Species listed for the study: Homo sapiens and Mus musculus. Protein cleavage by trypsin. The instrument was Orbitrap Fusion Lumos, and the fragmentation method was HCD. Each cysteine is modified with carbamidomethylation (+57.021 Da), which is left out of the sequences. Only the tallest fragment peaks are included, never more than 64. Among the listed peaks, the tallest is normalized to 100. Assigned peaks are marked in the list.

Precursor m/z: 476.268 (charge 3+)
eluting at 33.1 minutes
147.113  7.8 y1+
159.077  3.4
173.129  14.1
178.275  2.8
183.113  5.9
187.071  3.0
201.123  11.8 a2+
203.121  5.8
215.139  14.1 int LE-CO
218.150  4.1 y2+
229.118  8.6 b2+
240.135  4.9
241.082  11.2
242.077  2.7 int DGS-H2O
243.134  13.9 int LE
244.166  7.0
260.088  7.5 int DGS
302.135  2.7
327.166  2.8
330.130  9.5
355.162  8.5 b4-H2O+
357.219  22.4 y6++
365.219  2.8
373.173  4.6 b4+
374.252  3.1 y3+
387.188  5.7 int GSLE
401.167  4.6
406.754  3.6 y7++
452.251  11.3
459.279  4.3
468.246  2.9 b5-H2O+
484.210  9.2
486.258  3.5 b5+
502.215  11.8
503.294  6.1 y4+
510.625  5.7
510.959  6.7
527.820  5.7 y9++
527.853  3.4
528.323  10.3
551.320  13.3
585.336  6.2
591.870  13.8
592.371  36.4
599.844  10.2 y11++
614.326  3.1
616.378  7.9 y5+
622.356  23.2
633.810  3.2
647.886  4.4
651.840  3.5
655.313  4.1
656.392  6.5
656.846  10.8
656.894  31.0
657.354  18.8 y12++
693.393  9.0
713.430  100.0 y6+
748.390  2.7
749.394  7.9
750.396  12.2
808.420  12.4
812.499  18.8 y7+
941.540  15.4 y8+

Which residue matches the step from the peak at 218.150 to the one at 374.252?
The gap comes to 156.102. The residue that fits is arginine (R), residue mass 156.101.

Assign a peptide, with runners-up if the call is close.
IDGSLEVPLERAK, probability 99%